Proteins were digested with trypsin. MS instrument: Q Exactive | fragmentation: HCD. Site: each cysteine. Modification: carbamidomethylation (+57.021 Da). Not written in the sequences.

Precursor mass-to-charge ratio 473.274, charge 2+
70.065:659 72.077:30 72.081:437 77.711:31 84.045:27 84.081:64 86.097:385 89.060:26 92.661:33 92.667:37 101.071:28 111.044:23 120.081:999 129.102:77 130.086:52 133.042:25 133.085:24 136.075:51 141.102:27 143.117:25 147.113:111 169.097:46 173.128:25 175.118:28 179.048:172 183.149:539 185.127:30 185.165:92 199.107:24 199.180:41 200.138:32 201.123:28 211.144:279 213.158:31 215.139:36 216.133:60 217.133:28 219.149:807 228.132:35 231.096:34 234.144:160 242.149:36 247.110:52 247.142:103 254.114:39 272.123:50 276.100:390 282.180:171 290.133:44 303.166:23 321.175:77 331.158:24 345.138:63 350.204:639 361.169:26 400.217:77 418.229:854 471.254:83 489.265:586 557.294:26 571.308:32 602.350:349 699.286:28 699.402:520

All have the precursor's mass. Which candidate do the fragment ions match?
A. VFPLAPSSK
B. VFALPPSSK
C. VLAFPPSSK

A: VFPLAPSSK. b and y ions matched in the spectrum: 9 for A, 7 for B and 5 for C.

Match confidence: 0.99
Annotation: y1 +K at 147.113, y2 +S at 234.144, y3 +S at 321.175, y4 +P at 418.229, y5 +A at 489.265, y6 +L at 602.350, y7 +P at 699.402, y7²⁺ at 350.204, b2 +VF at 247.142, y1-H2O at 129.102, y1-NH3 at 130.086, y2-H2O at 216.133, y3-H2O at 303.166, y4-H2O at 400.217, y5-H2O at 471.254, a2 at 219.149, int. AP-CO at 141.102, int. AP at 169.097, int. PL-CO at 183.149, int. LA at 185.127, int. PL at 211.144, int. PSS-H2O at 254.114, int. PSS at 272.123, int. PLA at 282.180, immonium P at 70.065, immonium V at 72.081, immonium K-NH3 at 84.081, immonium L/I at 86.097, immonium F at 120.081